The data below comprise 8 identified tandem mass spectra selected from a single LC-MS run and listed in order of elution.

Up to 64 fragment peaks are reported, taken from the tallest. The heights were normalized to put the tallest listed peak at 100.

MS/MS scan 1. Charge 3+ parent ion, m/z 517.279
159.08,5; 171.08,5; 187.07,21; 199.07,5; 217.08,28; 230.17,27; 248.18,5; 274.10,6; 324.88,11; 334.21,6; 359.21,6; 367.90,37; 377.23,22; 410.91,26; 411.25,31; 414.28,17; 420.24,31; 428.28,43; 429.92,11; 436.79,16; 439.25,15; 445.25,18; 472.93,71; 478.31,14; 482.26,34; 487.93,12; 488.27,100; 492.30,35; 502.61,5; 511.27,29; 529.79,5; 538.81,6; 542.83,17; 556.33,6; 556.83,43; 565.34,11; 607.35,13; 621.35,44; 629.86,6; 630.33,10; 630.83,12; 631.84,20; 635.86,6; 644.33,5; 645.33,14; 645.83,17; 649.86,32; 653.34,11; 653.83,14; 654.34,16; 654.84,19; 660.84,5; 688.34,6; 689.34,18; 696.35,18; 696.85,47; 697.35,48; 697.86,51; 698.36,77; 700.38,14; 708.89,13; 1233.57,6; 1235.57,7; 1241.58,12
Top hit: [+229.1629]-ERK[+229.1629]QEEGES (highly likely, 90%)
Mods: a TMT 6/10/11-plex tag on the N-terminus and a TMT 6/10/11-plex tag on K3; Bond coverage: 4 of 8
What each peak is:
359.21  b1
436.79  b3^2
565.34  b5^2
629.86  b6^2
217.08  y2-H2O
274.10  y3-H2O
428.28  b3-NH3^2
492.30  b4-NH3^2
556.33  b5-H2O^2
556.83  b5-NH3^2
621.35  b6-NH3^2
649.86  b7-NH3^2
511.27  precursor-H2O^3
230.17  cleaved tag

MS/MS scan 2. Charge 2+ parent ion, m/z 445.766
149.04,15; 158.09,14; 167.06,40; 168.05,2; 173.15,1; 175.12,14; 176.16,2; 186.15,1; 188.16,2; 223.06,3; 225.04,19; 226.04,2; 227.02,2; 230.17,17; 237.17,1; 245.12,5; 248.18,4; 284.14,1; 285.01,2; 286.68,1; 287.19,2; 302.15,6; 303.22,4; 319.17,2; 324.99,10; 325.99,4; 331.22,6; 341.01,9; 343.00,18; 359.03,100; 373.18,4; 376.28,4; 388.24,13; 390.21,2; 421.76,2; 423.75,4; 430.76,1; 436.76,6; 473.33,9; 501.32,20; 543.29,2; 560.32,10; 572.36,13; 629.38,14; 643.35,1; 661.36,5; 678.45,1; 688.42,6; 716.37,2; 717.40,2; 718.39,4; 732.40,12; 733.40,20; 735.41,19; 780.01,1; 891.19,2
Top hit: [+229.1629]-TGIAGSR (almost certain, 98%)
Mods: a TMT 6/10/11-plex tag on the N-terminus; Bond coverage: 6 of 6; From protein: Beta-1-syntrophin (SNTB1, Q13884)
What each peak is:
175.12  y1
319.17  y3
390.21  y4
560.32  y6
331.22  b1
388.24  b2
501.32  b3
572.36  b4
629.38  b5
158.09  y1-NH3
245.12  y2-NH3
302.15  y3-NH3
373.18  y4-NH3
543.29  y6-NH3
303.22  a1
473.33  a3
436.76  precursor-H2O^2
230.17  cleaved tag

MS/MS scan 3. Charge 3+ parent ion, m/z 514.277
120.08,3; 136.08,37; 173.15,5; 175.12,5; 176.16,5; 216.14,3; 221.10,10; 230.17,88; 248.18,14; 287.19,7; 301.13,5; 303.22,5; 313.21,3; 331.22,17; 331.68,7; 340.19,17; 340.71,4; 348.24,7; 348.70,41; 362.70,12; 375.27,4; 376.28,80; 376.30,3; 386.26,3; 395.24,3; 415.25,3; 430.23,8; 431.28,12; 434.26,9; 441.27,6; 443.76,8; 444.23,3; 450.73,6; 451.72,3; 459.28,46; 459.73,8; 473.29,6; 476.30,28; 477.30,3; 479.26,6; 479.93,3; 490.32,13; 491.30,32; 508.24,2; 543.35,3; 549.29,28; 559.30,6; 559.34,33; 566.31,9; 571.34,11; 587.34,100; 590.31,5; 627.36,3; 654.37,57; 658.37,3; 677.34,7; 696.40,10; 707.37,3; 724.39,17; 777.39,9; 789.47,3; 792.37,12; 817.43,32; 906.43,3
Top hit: [+229.1629]-TQQHYYDK[+229.1629] (almost certain, 99%)
Mods: a TMT 6/10/11-plex tag on the N-terminus and a TMT 6/10/11-plex tag on K8; Bond coverage: 7 of 7; From protein: Glycogen phosphorylase, liver form (PYGL, P06737)
What each peak is:
376.28  y1
491.30  y2
654.37  y3
817.43  y4
331.22  b1
459.28  b2
587.34  b3
724.39  b4
362.70  b4^2
444.23  b5^2
473.29  y2-H2O
441.27  b2-H2O
303.22  a1
431.28  a2
559.34  a3
696.40  a4
301.13  HY internal
136.08  Imm-Y
230.17  cleaved tag

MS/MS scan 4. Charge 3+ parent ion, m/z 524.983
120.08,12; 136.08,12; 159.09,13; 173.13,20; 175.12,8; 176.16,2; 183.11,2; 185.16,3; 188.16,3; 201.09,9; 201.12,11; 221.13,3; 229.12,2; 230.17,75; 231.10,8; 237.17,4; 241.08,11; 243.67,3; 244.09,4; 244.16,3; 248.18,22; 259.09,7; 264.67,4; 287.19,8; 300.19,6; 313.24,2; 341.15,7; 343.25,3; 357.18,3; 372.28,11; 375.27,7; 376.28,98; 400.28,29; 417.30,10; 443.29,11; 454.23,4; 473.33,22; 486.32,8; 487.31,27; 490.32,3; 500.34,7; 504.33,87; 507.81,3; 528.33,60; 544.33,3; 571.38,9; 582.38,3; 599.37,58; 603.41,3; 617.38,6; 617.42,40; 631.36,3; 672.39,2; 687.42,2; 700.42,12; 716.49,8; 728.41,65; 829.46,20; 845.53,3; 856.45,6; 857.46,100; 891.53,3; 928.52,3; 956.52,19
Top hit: [+229.1629]-GIQAEEVLQK[+229.1629] (almost certain, 99%)
Mods: a TMT 6/10/11-plex tag on the N-terminus and a TMT 6/10/11-plex tag on K10; Bond coverage: 9 of 9; From protein: Guanylate-binding protein 5 (GBP5, Q96PP8)
What each peak is:
376.28  y1
504.33  y2
617.42  y3
716.49  y4
845.53  y5
287.19  b1
400.28  b2
528.33  b3
599.37  b4
728.41  b5
857.46  b6
956.52  b7
486.32  y2-H2O
487.31  y2-NH3
244.16  y2-NH3^2
372.28  a2
500.34  a3
571.38  a4
700.42  a5
829.46  a6
201.09  AE internal
201.12  EV-CO internal
229.12  EV internal
231.10  EE-CO internal
241.08  EE-H2O internal
259.09  EE internal
230.17  cleaved tag

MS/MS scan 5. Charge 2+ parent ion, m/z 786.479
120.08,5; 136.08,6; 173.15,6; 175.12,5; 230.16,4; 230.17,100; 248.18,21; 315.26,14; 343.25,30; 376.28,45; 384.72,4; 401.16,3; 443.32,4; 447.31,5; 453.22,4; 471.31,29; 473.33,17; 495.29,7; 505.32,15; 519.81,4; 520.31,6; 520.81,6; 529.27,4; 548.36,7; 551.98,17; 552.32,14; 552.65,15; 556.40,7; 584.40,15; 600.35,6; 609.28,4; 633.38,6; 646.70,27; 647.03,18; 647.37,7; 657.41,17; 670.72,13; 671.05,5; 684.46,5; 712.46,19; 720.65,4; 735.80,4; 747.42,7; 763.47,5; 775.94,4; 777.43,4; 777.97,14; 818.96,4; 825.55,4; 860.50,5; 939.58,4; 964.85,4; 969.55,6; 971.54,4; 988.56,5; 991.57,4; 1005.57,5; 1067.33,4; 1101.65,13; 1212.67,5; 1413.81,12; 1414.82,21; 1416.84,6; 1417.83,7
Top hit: [+229.1629]-LQLQLNQEK[+229.1629] (almost certain, 99%)
Mods: a TMT 6/10/11-plex tag on the N-terminus and a TMT 6/10/11-plex tag on K9; Bond coverage: 8 of 8; From protein: Bridge-like lipid transfer protein family member 2 (BLTP2, Q14667)
What each peak is:
376.28  y1
505.32  y2
633.38  y3
747.42  y4
860.50  y5
988.56  y6
1101.65  y7
343.25  b1
471.31  b2
584.40  b3
712.46  b4
825.55  b5
939.58  b6
971.54  y6-NH3
1212.67  y8-NH3
315.26  a1
443.32  a2
556.40  a3
684.46  a4
777.97  precursor-NH3^2
230.17  cleaved tag

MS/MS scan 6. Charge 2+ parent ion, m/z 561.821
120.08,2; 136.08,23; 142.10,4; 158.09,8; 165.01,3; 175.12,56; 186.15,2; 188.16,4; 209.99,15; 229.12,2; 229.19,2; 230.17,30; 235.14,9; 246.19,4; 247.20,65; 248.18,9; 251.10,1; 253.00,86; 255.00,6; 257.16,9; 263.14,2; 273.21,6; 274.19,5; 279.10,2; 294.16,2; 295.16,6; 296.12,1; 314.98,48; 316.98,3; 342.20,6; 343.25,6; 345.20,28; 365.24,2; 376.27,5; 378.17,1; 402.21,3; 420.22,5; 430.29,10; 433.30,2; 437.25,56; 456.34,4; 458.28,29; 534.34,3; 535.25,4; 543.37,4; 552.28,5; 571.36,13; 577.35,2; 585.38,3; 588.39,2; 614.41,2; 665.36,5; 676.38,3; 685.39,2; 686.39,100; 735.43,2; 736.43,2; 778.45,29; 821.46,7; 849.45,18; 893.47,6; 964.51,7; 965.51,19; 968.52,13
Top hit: [+229.1629]-DLIDYVR (almost certain, 99%)
Mods: a TMT 6/10/11-plex tag on the N-terminus; Bond coverage: 6 of 6; From protein: Nucleolar protein 16 (NOP16, Q9Y3C1)
What each peak is:
175.12  y1
274.19  y2
437.25  y3
552.28  y4
665.36  y5
778.45  y6
345.20  b1
458.28  b2
571.36  b3
686.39  b4
849.45  b5
158.09  y1-NH3
257.16  y2-NH3
420.22  y3-NH3
535.25  y4-NH3
430.29  a2
543.37  a3
821.46  a5
229.12  ID internal
235.14  YV-CO internal
251.10  DY-CO internal
263.14  YV internal
279.10  DY internal
342.20  LID internal
378.17  DYV internal
136.08  Imm-Y
230.17  cleaved tag

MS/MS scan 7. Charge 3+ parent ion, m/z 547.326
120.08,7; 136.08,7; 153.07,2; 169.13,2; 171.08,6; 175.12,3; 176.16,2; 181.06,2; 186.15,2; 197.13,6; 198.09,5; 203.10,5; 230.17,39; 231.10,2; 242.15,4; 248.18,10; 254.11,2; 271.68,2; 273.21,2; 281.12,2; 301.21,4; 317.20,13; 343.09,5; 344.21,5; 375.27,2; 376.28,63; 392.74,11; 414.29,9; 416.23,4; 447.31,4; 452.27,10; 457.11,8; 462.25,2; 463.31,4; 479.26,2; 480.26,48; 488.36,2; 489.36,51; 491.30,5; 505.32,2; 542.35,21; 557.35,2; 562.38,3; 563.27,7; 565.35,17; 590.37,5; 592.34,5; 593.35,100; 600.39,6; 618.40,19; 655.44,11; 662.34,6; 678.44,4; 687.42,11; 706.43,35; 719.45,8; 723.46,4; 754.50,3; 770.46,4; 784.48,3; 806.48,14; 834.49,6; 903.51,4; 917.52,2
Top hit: [+229.1629]-SYLLQSTELK[+229.1629] (almost certain, 99%)
Mods: a TMT 6/10/11-plex tag on the N-terminus and a TMT 6/10/11-plex tag on K10; Bond coverage: 9 of 9; From protein: Ras and Rab interactor 3 (RIN3, Q8TB24)
What each peak is:
376.28  y1
489.36  y2
618.40  y3
719.45  y4
806.48  y5
317.20  b1
480.26  b2
593.35  b3
706.43  b4
834.49  b5
600.39  y3-H2O
917.52  y6-NH3
462.25  b2-H2O
903.51  b6-H2O
452.27  a2
565.35  a3
678.44  a4
203.10  TE-CO internal
231.10  TE internal
242.15  LQ internal
136.08  Imm-Y
230.17  cleaved tag

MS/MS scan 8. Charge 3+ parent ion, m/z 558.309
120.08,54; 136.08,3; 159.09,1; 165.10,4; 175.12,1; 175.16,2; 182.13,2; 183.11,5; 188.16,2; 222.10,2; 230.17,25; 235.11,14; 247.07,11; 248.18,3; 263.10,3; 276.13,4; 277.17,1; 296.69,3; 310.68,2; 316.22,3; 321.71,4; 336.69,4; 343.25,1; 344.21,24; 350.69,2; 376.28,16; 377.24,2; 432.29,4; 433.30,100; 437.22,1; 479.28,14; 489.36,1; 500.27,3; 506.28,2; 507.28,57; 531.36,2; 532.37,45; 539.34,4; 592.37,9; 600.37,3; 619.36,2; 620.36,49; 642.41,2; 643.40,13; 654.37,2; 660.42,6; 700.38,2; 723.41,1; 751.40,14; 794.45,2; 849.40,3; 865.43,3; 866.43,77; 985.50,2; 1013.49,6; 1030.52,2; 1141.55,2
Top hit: [+229.1629]-NYIMDFQVGK[+229.1629] (almost certain, 99%)
Mods: a TMT 6/10/11-plex tag on the N-terminus and a TMT 6/10/11-plex tag on K10; Bond coverage: 9 of 9; From protein: Retinol-binding protein 1 (RBP1, P09455)
What each peak is:
376.28  y1
433.30  y2
532.37  y3
660.42  y4
344.21  b1
507.28  b2
620.36  b3
751.40  b4
866.43  b5
1013.49  b6
1141.55  b7
642.41  y4-H2O
643.40  y4-NH3
849.40  b5-NH3
316.22  a1
479.28  a2
592.37  a3
723.41  a4
985.50  a6
235.11  DF-CO internal
247.07  MD internal
263.10  DF internal
276.13  FQ internal
120.08  Imm-F
136.08  Imm-Y
230.17  cleaved tag

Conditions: Source species: Homo sapiens. Conditions of this sample: material: lung tissue; clinical group: never-smoker lung adenocarcinoma without EGFR or ALK alteration; extract: tryptic peptides, high-pH reversed-phase fraction, global proteome; fraction: 14. Proteolysis was carried out with trypsin. The measurements used Q Exactive as the mass spectrometer and HCD for fragmentation.